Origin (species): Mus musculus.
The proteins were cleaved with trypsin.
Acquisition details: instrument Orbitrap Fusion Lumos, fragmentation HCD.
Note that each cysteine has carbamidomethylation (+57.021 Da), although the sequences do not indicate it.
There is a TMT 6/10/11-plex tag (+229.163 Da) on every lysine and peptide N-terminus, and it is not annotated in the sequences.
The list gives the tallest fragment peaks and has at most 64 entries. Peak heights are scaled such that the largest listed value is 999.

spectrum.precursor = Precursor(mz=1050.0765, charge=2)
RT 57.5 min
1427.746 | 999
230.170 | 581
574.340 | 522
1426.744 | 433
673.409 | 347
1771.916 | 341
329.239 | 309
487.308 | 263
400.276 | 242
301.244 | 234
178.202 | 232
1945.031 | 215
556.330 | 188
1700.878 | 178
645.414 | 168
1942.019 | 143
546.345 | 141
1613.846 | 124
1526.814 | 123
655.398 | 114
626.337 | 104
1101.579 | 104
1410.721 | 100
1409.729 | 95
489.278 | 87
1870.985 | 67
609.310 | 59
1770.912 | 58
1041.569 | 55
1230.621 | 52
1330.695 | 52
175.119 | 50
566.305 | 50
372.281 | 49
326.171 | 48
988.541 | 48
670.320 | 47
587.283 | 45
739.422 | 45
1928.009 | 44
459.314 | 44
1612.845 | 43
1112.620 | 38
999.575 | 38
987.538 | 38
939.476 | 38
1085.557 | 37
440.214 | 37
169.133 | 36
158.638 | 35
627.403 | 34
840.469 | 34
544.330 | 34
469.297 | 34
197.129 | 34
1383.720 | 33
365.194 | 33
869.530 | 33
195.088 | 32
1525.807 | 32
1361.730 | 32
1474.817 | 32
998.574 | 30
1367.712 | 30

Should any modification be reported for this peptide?
Negative.

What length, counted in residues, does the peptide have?
18 residues long.

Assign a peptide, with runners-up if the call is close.
VASSVPVENFTIHGGLSR (firm)

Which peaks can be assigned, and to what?
mz,ion
230.170,whole tag
574.340,b4
1426.744,y13
673.409,b5
329.239,b1
487.308,b3
400.276,b2
301.244,a1
556.330,b4-H2O
645.414,a5
546.345,a4
655.398,b5-H2O
626.337,y6
1101.579,y10
1410.721,y13-NH3 isotope
1409.729,y13-NH3
489.278,y5
609.310,y6-NH3
1770.912,y17
1041.569,parent-NH3++
1230.621,y11
175.119,y1
372.281,a2
326.171,internal PVE
587.283,internal PVENF
739.422,y7
459.314,a3
1612.845,y15
1112.620,b9
999.575,b8 isotope
987.538,y9
440.214,internal PVEN
169.133,internal VP-CO
840.469,y8
469.297,b3-H2O
197.129,internal VP
365.194,internal IHGG
869.530,b7
195.088,internal HG
1525.807,y14
998.574,b8

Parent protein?
2-oxoglutarate dehydrogenase complex component E1 (Ogdh, Q60597), residues 620 to 637.

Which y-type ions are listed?
y1, y5, y6, y7, y8, y9, y10, y11, y13, y14, y15 and y17.